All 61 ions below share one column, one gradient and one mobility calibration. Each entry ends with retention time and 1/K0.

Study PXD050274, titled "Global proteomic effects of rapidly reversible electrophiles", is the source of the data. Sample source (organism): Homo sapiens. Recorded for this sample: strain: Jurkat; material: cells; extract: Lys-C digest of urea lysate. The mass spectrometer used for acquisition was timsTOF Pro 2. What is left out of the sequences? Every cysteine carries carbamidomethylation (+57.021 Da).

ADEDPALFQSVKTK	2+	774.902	26.7	1.059
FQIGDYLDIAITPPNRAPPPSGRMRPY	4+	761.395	41.4	0.970
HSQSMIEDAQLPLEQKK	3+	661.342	27.6	0.916
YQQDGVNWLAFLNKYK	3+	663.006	44.0	0.922
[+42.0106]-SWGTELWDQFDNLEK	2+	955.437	54.6	1.168
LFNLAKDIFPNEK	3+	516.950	38.5	0.763
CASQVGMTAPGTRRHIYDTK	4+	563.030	19.3	0.842
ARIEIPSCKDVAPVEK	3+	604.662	25.6	0.818
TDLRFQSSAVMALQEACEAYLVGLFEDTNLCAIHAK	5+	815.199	55.1	0.990
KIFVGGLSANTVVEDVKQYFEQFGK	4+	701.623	50.8	0.937
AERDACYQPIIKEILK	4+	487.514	34.1	0.784
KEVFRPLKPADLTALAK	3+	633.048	30.7	0.842
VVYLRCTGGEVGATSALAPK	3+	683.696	28.7	0.971
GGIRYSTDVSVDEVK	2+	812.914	25.8	1.048
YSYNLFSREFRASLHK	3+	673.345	31.0	0.913
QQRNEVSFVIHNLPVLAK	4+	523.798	37.3	0.852
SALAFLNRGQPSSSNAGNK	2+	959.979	27.5	1.143
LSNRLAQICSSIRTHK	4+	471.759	24.1	0.708
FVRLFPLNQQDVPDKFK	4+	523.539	35.8	0.776
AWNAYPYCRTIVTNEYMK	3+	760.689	33.6	0.941
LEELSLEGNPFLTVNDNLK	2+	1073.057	44.7	1.195
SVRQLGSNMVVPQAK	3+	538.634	33.7	0.846
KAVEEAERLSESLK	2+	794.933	24.6	1.090
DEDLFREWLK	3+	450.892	41.2	0.738
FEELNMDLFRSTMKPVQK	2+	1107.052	36.7	1.222
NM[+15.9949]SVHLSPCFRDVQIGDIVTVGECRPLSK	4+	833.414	36.2	1.037
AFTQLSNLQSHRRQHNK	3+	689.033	17.9	0.897
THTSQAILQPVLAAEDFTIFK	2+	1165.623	46.1	1.259
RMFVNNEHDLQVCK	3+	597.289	22.9	0.859
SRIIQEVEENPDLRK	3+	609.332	24.6	0.865
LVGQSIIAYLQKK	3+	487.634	37.5	0.773
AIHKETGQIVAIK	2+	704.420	19.6	0.988
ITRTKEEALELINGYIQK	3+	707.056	33.9	0.927
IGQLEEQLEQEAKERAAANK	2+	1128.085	29.4	1.266
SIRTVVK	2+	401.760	25.0	0.731
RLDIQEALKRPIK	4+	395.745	26.2	0.718
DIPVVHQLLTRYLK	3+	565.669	43.0	0.807
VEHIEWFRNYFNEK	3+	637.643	34.9	0.882
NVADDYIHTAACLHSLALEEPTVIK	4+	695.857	41.0	0.970
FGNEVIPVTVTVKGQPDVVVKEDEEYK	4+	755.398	34.0	1.021
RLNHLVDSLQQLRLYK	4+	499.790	33.3	0.805
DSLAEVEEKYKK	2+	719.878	23.5	0.997
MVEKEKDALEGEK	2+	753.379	16.6	0.994
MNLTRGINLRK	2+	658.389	23.3	0.961
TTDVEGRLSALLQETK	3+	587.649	37.7	0.858
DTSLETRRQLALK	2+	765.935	21.8	1.012
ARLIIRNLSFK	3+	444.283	28.3	0.737
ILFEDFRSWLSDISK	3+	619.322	50.5	0.822
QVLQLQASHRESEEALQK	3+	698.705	22.5	0.923
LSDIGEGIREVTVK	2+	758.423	29.3	1.033
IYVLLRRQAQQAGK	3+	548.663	22.5	0.820
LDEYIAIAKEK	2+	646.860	26.5	0.982
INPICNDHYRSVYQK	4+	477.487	22.4	0.784
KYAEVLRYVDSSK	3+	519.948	25.8	0.829
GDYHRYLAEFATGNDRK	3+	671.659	27.6	0.916
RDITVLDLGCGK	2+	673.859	30.0	0.965
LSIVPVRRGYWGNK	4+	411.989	27.7	0.754
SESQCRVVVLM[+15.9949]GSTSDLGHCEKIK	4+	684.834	24.5	0.888
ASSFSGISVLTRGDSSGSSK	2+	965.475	30.0	1.210
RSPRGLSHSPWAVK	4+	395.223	19.4	0.756
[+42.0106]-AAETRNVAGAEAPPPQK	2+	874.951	21.6	1.069